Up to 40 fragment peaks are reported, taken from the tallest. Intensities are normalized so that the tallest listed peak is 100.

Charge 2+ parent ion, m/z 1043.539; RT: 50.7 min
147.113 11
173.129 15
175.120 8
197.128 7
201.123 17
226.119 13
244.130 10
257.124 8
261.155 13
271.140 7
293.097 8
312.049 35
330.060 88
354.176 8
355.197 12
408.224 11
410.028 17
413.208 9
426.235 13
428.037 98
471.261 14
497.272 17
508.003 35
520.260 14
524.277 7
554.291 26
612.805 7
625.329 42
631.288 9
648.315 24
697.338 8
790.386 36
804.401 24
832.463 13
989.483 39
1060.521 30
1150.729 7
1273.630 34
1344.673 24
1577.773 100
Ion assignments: 147.113 is y1 +K | 261.155 is y2 +N | 520.260 is y5 +GAM | 648.315 is y6 +Q | 804.401 is y8 +GV | 989.483 is y10 +GQ | 1060.521 is y11 +A | 1273.630 is y14 +GGV | 1344.673 is y15 +A | 201.123 is b2 +SL | 244.130 is y2-NH3 | 631.288 is y6-NH3 | 355.197 is b4-H2O | 426.235 is b5-H2O | 497.272 is b6-H2O | 554.291 is b7-H2O | 625.329 is b8-H2O | 173.129 is a2 | 257.124 is int AGQ | 271.140 is int AAGA
Peptide call: SLATAAGAVAGGVAGQGVQGAMNK 0.90
PTMs: none; Monoisotopic mass: 2085.0637 Da; Matched intensity: 42%; Bond coverage: 10 of 23; Precursor neutral mass: 2085.063 Da; Stretches of unproven order: S1-L2, A3-V9, G11-V13, G15-Q16, G17-V18, G20-M22

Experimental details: Proteolysis was carried out with trypsin.